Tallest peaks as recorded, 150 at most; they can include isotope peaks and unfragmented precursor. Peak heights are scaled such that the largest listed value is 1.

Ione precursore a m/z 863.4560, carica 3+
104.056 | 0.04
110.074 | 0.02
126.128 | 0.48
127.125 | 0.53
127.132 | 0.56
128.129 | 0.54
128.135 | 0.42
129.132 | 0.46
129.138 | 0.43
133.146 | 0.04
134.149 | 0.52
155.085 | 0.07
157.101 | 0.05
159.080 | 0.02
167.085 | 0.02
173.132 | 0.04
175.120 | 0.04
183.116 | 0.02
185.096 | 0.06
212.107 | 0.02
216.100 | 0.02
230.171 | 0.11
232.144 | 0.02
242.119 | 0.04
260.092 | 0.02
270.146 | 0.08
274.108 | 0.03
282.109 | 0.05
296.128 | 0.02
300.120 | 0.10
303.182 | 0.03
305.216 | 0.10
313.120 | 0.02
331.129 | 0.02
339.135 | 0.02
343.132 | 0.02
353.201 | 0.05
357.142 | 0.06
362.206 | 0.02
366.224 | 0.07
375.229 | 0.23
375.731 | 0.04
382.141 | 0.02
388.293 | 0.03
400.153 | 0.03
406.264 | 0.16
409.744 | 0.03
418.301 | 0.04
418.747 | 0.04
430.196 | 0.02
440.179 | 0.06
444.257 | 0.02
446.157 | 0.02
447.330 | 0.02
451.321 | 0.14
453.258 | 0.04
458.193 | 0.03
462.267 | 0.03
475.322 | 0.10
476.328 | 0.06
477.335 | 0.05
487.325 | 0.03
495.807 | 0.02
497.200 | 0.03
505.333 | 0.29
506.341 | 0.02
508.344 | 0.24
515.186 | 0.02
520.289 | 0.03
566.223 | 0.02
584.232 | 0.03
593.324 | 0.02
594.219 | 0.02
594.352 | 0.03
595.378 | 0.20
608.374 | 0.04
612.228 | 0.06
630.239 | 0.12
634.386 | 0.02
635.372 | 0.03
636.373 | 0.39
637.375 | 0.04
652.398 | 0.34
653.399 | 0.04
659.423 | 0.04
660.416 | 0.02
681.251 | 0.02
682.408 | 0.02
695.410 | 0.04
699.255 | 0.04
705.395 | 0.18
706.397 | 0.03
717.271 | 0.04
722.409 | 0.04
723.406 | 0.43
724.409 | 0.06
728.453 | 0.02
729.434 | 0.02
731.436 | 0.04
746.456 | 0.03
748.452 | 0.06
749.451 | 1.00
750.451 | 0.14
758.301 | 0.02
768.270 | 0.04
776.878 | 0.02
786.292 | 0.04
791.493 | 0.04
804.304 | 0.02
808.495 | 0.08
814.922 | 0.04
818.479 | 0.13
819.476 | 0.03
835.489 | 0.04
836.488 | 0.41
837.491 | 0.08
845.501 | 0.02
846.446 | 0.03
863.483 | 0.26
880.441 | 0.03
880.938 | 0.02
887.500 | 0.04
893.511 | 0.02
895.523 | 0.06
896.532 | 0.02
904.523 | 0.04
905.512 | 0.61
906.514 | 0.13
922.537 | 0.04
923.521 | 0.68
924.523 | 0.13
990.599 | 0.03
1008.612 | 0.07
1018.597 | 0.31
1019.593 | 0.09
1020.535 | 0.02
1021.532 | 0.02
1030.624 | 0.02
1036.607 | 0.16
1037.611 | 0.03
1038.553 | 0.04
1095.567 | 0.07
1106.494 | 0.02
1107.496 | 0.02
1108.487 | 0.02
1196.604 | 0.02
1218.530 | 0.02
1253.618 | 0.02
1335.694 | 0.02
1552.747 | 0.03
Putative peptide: [+304.2071]-TVMSLSLPSDGTGSDSPGSGK[+304.2071] (40%) or [+304.2071]-TVMSLSLPSDGTGDSSPGSGK[+304.2071] (35%)
Two adjacent residues could be the other way round.
Fragment matches (first sequence):
126.128 → tag reporter
127.125 → tag reporter
127.132 → tag reporter
128.129 → tag reporter
128.135 → tag reporter
129.132 → tag reporter
129.138 → tag reporter
133.146 → tag reporter
134.149 → tag reporter
216.100 → int(GTG)
282.109 → int(PSD-H2O)
300.120 → int(PSD)
305.216 → cleaved tag
357.142 → int(PSDG)
366.224 → y5-H2O++
375.229 → y5++
375.731 → y5++ M+1
406.264 → b1+
409.744 → y6-H2O++
418.747 → y6++
451.321 → y1+
458.193 → int(PSDGT)
487.325 → b2-H2O+
505.333 → b2+
506.341 → b2+ M+1
508.344 → y2+
595.378 → y3+
608.374 → a3+
634.386 → y4-H2O+
635.372 → y4-NH3+
636.373 → b3+
637.375 → b3+ M+1
652.398 → y4+
653.399 → y4+ M+1
695.410 → a4+
705.395 → b4-H2O+
706.397 → b4-H2O+ M+1
723.406 → b4+
724.409 → b4+ M+1
731.436 → y5-H2O+
749.451 → y5+
750.451 → y5+ M+1
776.878 → y14++
808.495 → a5+
818.479 → b5-H2O+
819.476 → b5-H2O+ M+1
836.488 → b5+
837.491 → b5+ M+1
895.523 → a6+
896.532 → a6+ M+1
905.512 → b6-H2O+
906.514 → b6-H2O+ M+1
923.521 → b6+
924.523 → b6+ M+1
1008.612 → a7+
1018.597 → b7-H2O+
1019.593 → b7-H2O+ M+1
1020.535 → y8-H2O+
1021.532 → y8-H2O+ M+1
1036.607 → b7+
1037.611 → b7+ M+1
1095.567 → y9+
1196.604 → y10+
1552.747 → y14+

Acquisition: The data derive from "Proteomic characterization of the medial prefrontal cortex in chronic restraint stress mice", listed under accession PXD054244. The biological source of the sample is Mus musculus. Experimental condition: material: medial prefrontal cortex. Peptides were produced with trypsin as the protease. The instrument was Orbitrap Fusion Lumos.